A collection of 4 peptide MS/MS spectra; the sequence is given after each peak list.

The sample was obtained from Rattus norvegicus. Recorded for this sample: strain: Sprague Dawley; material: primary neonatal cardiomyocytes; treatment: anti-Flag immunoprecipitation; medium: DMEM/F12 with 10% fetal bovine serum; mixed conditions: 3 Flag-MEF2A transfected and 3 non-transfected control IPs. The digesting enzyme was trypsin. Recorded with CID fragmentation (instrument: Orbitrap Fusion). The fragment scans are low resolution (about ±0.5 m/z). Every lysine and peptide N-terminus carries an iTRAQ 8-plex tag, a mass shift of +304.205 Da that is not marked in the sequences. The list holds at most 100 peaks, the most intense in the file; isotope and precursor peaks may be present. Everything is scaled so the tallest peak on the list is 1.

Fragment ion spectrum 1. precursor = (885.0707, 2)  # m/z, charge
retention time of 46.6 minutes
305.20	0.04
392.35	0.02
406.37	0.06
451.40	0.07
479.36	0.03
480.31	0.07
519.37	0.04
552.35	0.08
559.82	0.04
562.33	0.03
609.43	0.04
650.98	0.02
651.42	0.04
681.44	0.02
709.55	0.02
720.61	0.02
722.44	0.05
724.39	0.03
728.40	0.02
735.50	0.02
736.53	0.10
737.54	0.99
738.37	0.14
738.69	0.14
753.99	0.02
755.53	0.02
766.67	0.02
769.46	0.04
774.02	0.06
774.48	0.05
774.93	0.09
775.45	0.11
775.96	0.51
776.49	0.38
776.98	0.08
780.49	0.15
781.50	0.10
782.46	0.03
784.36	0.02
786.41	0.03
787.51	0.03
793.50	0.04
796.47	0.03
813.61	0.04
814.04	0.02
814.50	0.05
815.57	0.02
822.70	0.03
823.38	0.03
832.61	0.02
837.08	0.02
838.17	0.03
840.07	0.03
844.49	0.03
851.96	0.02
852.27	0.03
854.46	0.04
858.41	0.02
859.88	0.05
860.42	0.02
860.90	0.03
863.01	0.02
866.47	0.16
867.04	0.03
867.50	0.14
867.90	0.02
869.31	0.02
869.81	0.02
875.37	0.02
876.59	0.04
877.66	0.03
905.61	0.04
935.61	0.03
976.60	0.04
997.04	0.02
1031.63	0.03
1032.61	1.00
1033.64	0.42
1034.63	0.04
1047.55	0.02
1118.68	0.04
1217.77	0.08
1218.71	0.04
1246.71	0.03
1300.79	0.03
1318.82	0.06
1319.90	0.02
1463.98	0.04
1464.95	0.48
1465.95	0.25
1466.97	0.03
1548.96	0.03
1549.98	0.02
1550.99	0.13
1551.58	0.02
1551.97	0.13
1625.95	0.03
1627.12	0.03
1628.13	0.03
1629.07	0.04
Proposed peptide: KPAAAAVTK, high, 99%
Modifications: only the fixed ones; Chemical formula: C59[13C]21H141N20[15N]3O20; Calculated monoisotopic mass: 1768.1339 Da; Mass error: -4.0 ppm; Stretches of unproven order: none
Labelled peaks: y1 = 451.40, y2 = 552.35, y3 = 651.42, a1 = 709.55, y4 = 722.44, b1 = 737.54, b1 M+1 = 738.37, y5-18 = 775.45, y5-17 = 776.49, y5 = 793.50, b3 = 905.61, y7 = 935.61, b4 = 976.60, y8 = 1032.61, y8 M+1 = 1033.64, b6 = 1118.68, b7 = 1217.77, b7 M+1 = 1218.71, b8-18 = 1300.79, b8 = 1318.82, b8 M+1 = 1319.90

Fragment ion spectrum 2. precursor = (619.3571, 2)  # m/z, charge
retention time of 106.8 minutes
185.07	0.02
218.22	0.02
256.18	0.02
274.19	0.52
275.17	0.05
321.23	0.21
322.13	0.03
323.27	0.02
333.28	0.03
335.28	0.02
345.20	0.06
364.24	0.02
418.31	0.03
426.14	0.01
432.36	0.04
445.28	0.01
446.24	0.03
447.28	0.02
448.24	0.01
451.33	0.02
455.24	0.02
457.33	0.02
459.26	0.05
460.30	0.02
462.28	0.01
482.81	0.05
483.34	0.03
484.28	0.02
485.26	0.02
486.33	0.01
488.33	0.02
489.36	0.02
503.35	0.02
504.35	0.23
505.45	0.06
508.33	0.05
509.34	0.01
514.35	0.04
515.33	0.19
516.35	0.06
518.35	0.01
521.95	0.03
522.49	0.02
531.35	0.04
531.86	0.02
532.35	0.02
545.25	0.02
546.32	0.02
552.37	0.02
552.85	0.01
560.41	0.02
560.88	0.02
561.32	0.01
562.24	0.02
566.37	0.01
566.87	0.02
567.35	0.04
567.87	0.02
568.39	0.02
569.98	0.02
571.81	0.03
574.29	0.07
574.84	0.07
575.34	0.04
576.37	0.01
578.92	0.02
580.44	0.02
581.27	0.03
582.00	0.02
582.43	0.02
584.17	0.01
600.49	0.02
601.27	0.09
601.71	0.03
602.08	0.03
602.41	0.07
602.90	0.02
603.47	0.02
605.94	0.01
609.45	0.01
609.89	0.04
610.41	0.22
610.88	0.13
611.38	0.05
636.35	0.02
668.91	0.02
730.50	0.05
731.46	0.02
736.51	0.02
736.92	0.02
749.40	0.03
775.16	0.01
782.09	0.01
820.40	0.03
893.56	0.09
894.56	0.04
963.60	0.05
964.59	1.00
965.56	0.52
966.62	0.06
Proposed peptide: LALQYAPSA, high, 99%
Modifications: only the fixed ones; Chemical formula: C50[13C]7H92N13[15N]O16; Calculated monoisotopic mass: 1236.7021 Da; Mass error: -2.0 ppm; Stretches of unproven order: P7-A9
Labelled peaks: y3-18 = 256.18, y3 = 274.19, y4 = 345.20, b1 = 418.31, b2 = 489.36, y5 = 508.33, y5 M+1 = 509.34, precursor-18(2+) = 610.41, y6 = 636.35, b4 = 730.50, y7 = 749.40, y8 = 820.40, b5 = 893.56, b5 M+1 = 894.56, b6 = 964.59, b6 M+1 = 965.56

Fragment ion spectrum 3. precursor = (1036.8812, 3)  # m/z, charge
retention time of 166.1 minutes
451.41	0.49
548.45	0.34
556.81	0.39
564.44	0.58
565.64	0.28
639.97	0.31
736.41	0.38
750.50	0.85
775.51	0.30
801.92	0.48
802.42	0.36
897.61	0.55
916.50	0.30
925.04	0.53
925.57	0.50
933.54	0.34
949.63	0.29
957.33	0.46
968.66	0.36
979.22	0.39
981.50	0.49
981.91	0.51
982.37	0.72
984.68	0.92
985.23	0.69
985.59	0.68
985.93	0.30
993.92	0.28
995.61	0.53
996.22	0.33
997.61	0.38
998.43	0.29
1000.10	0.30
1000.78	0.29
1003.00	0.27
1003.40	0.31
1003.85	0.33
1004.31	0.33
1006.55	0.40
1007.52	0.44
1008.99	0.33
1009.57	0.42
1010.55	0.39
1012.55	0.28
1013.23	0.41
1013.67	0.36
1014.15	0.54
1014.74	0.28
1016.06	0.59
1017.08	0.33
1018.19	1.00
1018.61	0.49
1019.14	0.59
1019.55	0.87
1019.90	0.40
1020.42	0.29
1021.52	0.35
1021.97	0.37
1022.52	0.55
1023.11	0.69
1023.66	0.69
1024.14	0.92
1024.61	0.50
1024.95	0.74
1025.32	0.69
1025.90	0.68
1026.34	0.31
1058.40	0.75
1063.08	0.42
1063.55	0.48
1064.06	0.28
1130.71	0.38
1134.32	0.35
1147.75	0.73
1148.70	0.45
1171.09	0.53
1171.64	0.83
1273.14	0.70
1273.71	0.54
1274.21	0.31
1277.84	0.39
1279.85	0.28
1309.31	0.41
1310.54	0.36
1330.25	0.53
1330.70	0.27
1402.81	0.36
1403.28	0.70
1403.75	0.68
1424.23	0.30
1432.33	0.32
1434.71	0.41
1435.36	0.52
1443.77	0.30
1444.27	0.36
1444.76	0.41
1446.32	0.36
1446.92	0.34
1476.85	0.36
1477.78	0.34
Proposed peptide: ATGATQQDANASSLLDIYSFWLK, fairly high, 90%
Modifications: only the fixed ones; Chemical formula: C126[13C]14H218N34[15N]2O43; Calculated monoisotopic mass: 3107.6389 Da; Mass error: -5.5 ppm; Stretches of unproven order: A1-D16
Labelled peaks: y1 = 451.41, y2 = 564.44, y2 M+1 = 565.64, y3 = 750.50, y4 = 897.61, b16(2+) = 925.04, b17(2+) or y14(2+) = 981.50, y5 = 984.68, b18(2+) = 1063.08, y6 = 1147.75, b21(2+) = 1273.14

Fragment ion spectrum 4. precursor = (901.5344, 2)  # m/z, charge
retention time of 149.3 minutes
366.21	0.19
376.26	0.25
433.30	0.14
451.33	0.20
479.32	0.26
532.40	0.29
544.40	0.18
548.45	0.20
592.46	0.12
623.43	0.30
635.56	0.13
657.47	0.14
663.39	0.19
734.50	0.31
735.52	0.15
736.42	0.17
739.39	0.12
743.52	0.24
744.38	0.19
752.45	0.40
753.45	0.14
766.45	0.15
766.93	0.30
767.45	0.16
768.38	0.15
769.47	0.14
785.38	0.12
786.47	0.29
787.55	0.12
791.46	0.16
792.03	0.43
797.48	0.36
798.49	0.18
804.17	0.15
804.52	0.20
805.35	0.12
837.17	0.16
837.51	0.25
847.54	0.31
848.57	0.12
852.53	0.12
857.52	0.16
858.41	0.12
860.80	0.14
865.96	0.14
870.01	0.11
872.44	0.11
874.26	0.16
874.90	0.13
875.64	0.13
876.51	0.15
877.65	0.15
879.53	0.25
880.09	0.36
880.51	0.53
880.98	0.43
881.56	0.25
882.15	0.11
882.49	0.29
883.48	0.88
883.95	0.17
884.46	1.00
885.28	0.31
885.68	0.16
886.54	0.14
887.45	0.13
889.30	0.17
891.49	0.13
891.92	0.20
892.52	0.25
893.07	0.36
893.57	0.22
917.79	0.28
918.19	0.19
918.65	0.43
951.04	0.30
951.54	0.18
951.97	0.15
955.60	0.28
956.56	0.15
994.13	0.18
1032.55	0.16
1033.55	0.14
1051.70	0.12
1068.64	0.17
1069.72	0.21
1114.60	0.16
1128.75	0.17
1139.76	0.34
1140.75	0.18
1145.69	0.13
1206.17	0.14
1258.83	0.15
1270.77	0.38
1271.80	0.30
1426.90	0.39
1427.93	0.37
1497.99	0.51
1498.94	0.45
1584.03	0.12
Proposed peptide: AGVMALANLLQIQR, high, 99%
Modifications: only the fixed ones; Chemical formula: C72[13C]7H140N23[15N]O21S; Calculated monoisotopic mass: 1801.0551 Da; Mass error: -0.5 ppm; Stretches of unproven order: Q11-R14
Labelled peaks: b1 = 376.26, b2 = 433.30, b3 = 532.40, y4 = 544.40, y5 = 657.47, b4 = 663.39, b5 = 734.50, b5 M+1 = 735.52, y6-18 = 752.45, y6-18 M+1 = 753.45, b6 = 847.54, b6 M+1 = 848.57, y7 = 884.46, y7 M+1 = 885.28, precursor-18(2+) = 892.52, b7 = 918.65, y8 = 955.60, y8 M+1 = 956.56, b8 = 1032.55, y9-17 = 1051.70, y9 = 1068.64, y10 = 1139.76, y10 M+1 = 1140.75, b9 = 1145.69, b10 = 1258.83, y11 = 1270.77, y11 M+1 = 1271.80, y13 = 1426.90, y13 M+1 = 1427.93